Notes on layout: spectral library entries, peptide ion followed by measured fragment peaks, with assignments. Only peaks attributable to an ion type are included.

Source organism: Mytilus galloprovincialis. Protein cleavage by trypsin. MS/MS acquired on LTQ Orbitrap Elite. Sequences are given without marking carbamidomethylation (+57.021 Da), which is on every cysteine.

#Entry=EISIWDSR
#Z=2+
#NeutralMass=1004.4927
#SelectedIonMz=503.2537
Peak m/z;rel_int (%);Annotation
763.372;35;y6
676.339;10;y5
563.257;34;y4
546.233;8;y4-NH3
377.178;13;y3
360.151;4;y3-NH3
312.155;5;b3-H2O
262.151;100;y2
245.124;12;y2-NH3
215.139;66;a2
201.123;9;IS internal
175.119;21;y1
173.128;31;IS-CO internal
158.092;11;y1-NH3
102.055;14;a1
Probability: 0.99

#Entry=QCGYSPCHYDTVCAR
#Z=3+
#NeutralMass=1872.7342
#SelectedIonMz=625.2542
Peak m/z;rel_int (%);Annotation
1278.540;17;y10
1181.483;23;y9
1021.452;50;y8
1004.427;5;y8-NH3
884.394;100;y7
835.285;6;b7-H2O
721.330;62;y6
673.241;7;PCHYD internal
606.303;61;y5
578.203;20;b5-H2O
505.256;12;y4
491.172;9;b4-H2O
416.155;5;HYD internal
406.187;13;y3
395.150;10;PCH internal
389.160;22;y3-NH3
381.124;7;CGY internal
380.146;8;YDT internal
362.136;6;YDT-H2O internal
345.123;5;SPC internal
329.092;13;b3-NH3
328.108;6;b3-H2O
308.125;6;GYS internal
301.130;10;HY internal
298.097;21;CH internal
273.135;17;HY-CO internal
272.070;12;b2-NH3
271.086;9;b2-H2O
270.102;9;CH-CO internal
258.091;12;PC internal
246.156;8;y2
232.075;10;CA internal
230.096;16;PC-CO internal
229.130;6;y2-NH3
218.059;12;CG internal
204.080;6;CA-CO internal
185.092;7;SP internal
175.119;26;y1
158.093;6;y1-NH3
136.076;92;imm(Y)
133.043;34;imm(C(cam))
110.071;96;imm(H)
101.070;12;a1
Probability: 0.99

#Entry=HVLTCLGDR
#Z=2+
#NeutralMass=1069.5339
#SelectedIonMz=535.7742
Peak m/z;rel_int (%);Annotation
933.479;22;y8
834.412;40;y7
721.328;16;y6
620.279;3;y5
603.250;3;y5-NH3
460.250;4;y4
443.225;5;y4-NH3
375.168;5;LTC internal
357.158;6;LTC-H2O internal
347.166;3;y3
332.207;9;b3-H2O
330.140;7;y3-NH3
290.145;1;y2
273.119;3;y2-NH3
262.085;10;TC internal
244.074;1;TC-H2O internal
237.134;17;b2
234.090;1;TC-CO internal
215.138;2;LT internal
213.159;4;VL internal
209.139;80;a2
197.128;1;LT-H2O internal
187.143;2;LT-CO internal
185.164;3;VL-CO internal
175.119;24;y1
158.092;5;y1-NH3
133.043;9;imm(C(cam))
110.071;100;imm(H)
Probability: 0.99